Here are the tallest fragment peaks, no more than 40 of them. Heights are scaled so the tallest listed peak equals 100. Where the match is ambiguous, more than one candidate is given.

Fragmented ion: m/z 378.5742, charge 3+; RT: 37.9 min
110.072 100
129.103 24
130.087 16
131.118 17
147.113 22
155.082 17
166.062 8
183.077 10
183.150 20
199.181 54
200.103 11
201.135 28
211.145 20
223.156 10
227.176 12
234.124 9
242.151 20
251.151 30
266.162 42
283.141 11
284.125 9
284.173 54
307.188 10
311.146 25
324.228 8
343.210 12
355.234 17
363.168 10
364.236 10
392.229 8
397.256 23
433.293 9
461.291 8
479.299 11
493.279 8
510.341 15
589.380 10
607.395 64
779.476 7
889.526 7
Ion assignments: Imm-H at 110.072; y1-H2O at 129.103; y1-NH3 at 130.087; y1 at 147.113; internal PL-CO at 183.150; a2 at 199.181; internal QA at 200.103; internal PL at 211.145; internal LH-CO at 223.156; b2 at 227.176; internal LQ at 242.151; internal LH at 251.151; y2-H2O at 266.162; y2 at 284.173; internal PLL at 324.228; b3 at 355.234; internal LLH at 364.236; y3 at 397.256; internal PLLH at 461.291; y4 at 510.341; y5 at 607.395; y7 at 779.476; y8-H2O at 889.526
Possible sequences:
1. LLQATPLLHK (prob. 99%)
Modifications: none
Error: +3.5 ppm
Explained intensity: 74%
Bonds covered: 7 of 9
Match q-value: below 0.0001
Protein match: ABC transporter ATP-binding protein (FUT82_05580, A0AAE6ISN8)
Measured neutral mass: 1132.701 Da

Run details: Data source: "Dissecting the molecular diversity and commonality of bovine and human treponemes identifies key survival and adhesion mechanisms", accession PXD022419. The sample: material: cell pellet. Proteolytic enzyme: trypsin. MS/MS acquired on Q Exactive.